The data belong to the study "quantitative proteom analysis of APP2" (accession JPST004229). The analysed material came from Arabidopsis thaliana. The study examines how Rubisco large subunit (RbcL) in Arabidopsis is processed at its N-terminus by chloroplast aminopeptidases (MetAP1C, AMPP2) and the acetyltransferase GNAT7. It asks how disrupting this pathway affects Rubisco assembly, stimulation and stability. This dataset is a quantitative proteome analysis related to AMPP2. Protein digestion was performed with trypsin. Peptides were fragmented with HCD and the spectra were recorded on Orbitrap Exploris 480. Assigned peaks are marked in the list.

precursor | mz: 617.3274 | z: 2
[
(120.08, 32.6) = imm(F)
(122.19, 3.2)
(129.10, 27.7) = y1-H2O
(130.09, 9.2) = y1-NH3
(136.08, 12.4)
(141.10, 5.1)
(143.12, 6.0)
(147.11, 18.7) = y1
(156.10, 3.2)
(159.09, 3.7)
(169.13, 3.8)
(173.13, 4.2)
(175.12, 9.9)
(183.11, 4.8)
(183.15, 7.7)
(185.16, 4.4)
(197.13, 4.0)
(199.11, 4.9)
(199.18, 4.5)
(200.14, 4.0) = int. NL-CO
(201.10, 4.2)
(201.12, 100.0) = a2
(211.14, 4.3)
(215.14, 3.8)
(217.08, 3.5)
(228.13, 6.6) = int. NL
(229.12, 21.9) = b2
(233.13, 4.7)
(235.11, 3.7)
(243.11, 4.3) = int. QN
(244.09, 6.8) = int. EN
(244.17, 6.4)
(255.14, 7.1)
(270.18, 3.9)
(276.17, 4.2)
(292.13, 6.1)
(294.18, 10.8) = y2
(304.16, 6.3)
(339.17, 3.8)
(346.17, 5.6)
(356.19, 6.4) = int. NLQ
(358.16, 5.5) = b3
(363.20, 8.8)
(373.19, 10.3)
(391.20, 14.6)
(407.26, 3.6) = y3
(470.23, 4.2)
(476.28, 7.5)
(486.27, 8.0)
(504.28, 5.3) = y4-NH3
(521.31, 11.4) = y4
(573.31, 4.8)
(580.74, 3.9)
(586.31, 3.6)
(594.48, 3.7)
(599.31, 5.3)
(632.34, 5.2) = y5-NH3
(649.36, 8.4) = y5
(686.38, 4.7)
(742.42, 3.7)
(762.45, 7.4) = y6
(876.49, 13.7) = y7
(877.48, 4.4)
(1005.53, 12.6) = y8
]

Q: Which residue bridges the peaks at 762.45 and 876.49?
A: That is a gap of 114.04, so it matches asparagine (N) (residue mass 114.04).

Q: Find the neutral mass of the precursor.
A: Computed: 1232.640 Da. Method: (m/z − 1.00728) × 2.

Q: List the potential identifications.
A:
#1 DLENLQNLFK (confidence 0.99)

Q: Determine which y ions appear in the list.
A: y1, y2, y3, y4, y5, y6, y7 and y8.